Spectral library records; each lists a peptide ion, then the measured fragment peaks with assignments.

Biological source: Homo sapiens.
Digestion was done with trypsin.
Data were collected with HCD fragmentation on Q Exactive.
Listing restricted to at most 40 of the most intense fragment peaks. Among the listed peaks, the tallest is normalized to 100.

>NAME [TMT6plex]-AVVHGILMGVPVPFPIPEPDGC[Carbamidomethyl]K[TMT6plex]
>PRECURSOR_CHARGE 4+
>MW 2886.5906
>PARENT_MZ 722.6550
169.1333; 17 (int VP-28)
183.1491; 28 (int PI-28)
197.1282; 12 (int VP)
199.1077; 28 (int PE-28)
211.1438; 8 (int PI)
213.0870; 9 (int PD)
217.1334; 43 (int PF-28)
227.1024; 24 (int PE)
230.1699; 19 (cleaved tag)
245.1281; 48 (int PF)
294.1808; 7 (int PVP)
318.7052; 22 (b4^2)
342.1808; 15 (int PFP)
347.2153; 85 (b5^2)
376.2754; 29 (y1)
389.7598; 40
400.2754; 13 (b2)
403.2070; 37 (y5^2)
403.7574; 64 (b6^2)
446.3015; 14
460.2992; 55 (b7^2)
499.3442; 21 (b3)
516.2546; 11 (y7^2)
525.8196; 17 (b8^2)
536.3061; 11 (y2)
554.3304; 100 (b9^2)
589.8681; 30
593.3273; 74 (y3)
603.8644; 58 (b10^2)
636.4038; 14 (b4)
652.3901; 8 (b11^2)
693.4230; 17 (b5)
701.9276; 10 (b12^2)
708.3517; 24 (y4)
805.4070; 79 (y5)
806.5078; 23 (b6)
919.5925; 14 (b7)
1031.5024; 54 (y7)
1107.6508; 19 (b9)
1206.7219; 23 (b10)
Match probability: 0.99

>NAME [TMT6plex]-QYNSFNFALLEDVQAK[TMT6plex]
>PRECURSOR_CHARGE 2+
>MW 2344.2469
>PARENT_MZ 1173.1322
120.0810; 9 (F immonium)
138.0550; 21
168.0655; 5
173.1495; 17
186.1530; 11
204.0867; 9
230.1702; 100 (cleaved tag)
330.2343; 28 (a1)
358.2286; 62 (b1)
376.2754; 49 (y1)
447.3128; 47 (y2)
493.2975; 12 (a2)
521.2919; 29 (b2)
558.3443; 10 (y3-17)
565.7764; 12
575.3720; 32 (y3)
601.2955; 9
635.3349; 39 (b3)
674.4398; 49 (y4)
694.3708; 16 (a4)
704.3561; 9 (b4-18)
722.3674; 25 (b4)
789.4658; 23 (y5)
841.4407; 17 (a5)
869.4329; 17 (b5)
918.5095; 20 (y6)
983.4780; 43 (b6)
1031.5928; 19 (y7)
1102.5518; 13 (a7)
1130.5432; 20 (b7)
1144.6733; 14 (y8)
1164.6228; 17 (parent-17^2)
1184.5574; 9 (b8-17)
1201.5865; 39 (b8)
1215.7128; 16 (y9)
1314.6632; 25 (b9)
1476.8322; 11 (y11)
1671.8156; 12 (b12)
2174.1121; 10
2191.1321; 14
Match probability: 0.99